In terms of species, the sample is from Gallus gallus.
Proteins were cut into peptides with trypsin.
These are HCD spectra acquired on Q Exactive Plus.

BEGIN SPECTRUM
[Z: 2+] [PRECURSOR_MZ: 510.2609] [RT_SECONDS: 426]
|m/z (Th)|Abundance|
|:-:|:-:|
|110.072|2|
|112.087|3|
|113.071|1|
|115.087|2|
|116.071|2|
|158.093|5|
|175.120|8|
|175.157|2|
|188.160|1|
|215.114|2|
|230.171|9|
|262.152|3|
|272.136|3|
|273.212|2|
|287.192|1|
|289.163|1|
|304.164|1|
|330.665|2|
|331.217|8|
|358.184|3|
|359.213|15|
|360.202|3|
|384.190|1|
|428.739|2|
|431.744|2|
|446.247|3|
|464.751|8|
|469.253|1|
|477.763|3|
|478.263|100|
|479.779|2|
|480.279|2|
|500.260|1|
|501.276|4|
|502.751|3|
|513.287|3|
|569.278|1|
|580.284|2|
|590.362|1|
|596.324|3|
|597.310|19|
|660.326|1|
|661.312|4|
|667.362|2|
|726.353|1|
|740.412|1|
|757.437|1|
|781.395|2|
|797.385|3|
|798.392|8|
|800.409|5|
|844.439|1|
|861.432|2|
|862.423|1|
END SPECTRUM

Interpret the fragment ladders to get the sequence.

The neutral mass is 1018.507 Da for the 2+ precursor at m/z 510.2609.

y-ion ladder, read starting at the C-terminus, from H2O plus a proton (19.018):
y1 175.120: +156.102 = R
y 289.163: +114.043 = possibly N, or G + G
y 360.202: +71.039 = A
y 661.312: +301.110 = a gap that may be D + W (this step gives no order)
MH+ minus the last y ion: 358.20 = E with the terminal +229.16

b series | from N-terminus | start H+ (1.007):
b1 359.213: +358.206 = E with the terminal +229.16
b3 513.287: +154.074 = a gap that may be G + P (this step gives no order)
b4 660.326: +147.039 = M(+15.99)

Combined: [TMT6plex]-E{154.074}M[Oxidation]A{114.043}R. These steps give only the mass of each gap.

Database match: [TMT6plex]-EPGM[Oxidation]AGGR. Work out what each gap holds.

- PG: calculated 154.074, observed 154.074
- GG: calculated 114.043, observed 114.043
Its calculated mass is 1018.507 Da, and the precursor gives 1018.507.

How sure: almost certain, 98%
Ions assigned: 112.087 = Imm-R-17 | 158.093 = y1-17 | 175.120 = y1 | 215.114 = y2-17 | 230.171 = cleaved tag | 272.136 = y3-17 | 289.163 = y3 | 331.217 = a1 | 359.213 = b1 | 360.202 = y4 | 478.263 = precursor-64^2 | 500.260 = y6-64 | 513.287 = b3 | 596.324 = b4-64 | 597.310 = y7-64 | 660.326 = b4 | 661.312 = y7 | 667.362 = b5-64